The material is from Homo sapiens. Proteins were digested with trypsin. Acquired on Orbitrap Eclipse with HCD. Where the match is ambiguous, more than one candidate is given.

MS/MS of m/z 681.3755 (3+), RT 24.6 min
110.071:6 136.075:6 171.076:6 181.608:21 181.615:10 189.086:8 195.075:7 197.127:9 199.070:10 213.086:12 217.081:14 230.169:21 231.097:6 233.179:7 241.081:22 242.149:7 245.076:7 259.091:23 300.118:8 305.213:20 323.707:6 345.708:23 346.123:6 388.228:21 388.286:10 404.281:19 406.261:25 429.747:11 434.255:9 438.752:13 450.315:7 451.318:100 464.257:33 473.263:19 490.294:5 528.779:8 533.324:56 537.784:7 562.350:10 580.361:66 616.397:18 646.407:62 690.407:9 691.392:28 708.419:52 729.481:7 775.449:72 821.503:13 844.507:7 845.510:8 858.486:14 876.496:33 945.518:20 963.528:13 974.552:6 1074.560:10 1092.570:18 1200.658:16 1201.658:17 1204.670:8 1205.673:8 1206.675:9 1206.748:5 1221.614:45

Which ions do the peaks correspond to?
* 451.318 = y1
* 580.361 = y2
* 708.419 = y3
* 821.503 = y4
* 404.281 = b1
* 533.324 = b2
* 646.407 = b3
* 775.449 = b4
* 876.496 = b5
* 963.528 = b6
* 1092.570 = b7
* 1221.614 = b8
* 562.350 = y2-H2O
* 690.407 = y3-H2O
* 691.392 = y3-NH3
* 345.708 = y3-H2O++
* 858.486 = b5-H2O
* 945.518 = b6-H2O
* 1074.560 = b7-H2O
* 171.076 = internal-TS-H2O
* 189.086 = internal-TS
* 199.070 = internal-SE-H2O
* 213.086 = internal-ET-H2O
* 217.081 = internal-SE
* 231.097 = internal-ET
* 241.081 = internal-EE-H2O
* 242.149 = internal-IQ
* 259.091 = internal-EE
* 346.123 = internal-SEE
* 305.213 = tag ion

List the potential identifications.
[+304.2071]-VEIETSEEIQEK[+304.2071] (very strong)